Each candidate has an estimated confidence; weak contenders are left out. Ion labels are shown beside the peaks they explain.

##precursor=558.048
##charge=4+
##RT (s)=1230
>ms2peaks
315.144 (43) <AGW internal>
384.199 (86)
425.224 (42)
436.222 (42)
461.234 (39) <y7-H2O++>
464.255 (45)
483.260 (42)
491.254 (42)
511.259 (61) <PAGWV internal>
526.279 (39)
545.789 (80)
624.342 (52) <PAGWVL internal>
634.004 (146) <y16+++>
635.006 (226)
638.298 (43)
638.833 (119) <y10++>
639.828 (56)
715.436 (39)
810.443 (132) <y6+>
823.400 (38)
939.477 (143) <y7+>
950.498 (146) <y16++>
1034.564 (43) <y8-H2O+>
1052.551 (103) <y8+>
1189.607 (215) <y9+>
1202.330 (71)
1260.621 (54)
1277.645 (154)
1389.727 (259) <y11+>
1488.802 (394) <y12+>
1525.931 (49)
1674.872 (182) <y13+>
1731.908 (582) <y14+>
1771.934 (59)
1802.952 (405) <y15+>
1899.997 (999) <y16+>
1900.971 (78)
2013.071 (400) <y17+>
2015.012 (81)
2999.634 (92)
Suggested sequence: CLLPAGWVLSHLESYKKRE (99%)
Modified residues: none; Formula: C102H161N27O27S; Matched intensity: 75%; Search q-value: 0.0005

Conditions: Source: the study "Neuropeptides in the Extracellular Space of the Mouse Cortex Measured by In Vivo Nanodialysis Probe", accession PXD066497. The sample was sourced from Mus musculus. Dialysate: collected in capillaries, C18 ZipTip cleanup. Tissue: three-step extraction (water, acidified acetone, 0.25% formic acid). nanoElute C18 column (75 µm x 150 mm), 0.1% formic acid/acetonitrile gradient, timsTOF Pro, DDA-PASEF or PRM-PASEF. A protease was not used on the sample before the peptides were measured. Spectra were acquired on timsTOF Pro.